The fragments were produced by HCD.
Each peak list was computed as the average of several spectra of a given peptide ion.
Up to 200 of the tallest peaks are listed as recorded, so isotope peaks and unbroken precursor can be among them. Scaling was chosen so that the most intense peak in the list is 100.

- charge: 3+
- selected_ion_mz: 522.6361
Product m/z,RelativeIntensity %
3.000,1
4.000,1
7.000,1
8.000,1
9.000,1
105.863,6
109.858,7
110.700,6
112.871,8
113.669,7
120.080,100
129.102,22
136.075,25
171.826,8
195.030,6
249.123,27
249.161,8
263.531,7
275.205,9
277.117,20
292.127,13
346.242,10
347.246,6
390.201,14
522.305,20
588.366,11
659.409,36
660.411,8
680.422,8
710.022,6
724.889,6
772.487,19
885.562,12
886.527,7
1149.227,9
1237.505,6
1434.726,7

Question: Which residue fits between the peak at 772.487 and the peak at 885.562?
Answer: That is a gap of 113.075, so it matches leucine or isoleucine (L/I) (residue mass 113.084).

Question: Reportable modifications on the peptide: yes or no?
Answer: Negative.

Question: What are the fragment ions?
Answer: 275.205 [y2] | 346.242 [y3] | 588.366 [y5] | 659.409 [y6] | 772.487 [y7] | 885.562 [y8] | 277.117 [b2] | 390.201 [b3] | 129.102 [y1-H2O] | 249.123 [a2] | 292.127 [YQ internal] | 120.080 [Imm-F] | 136.075 [Imm-Y] | 660.411 [y6 M+1]

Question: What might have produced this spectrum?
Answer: FEIYQLIAELAKK [0.99]

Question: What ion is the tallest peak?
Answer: m/z 120.080 is due to Imm-F, that is, the immonium ion of phenylalanine.

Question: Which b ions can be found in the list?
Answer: b2 and b3.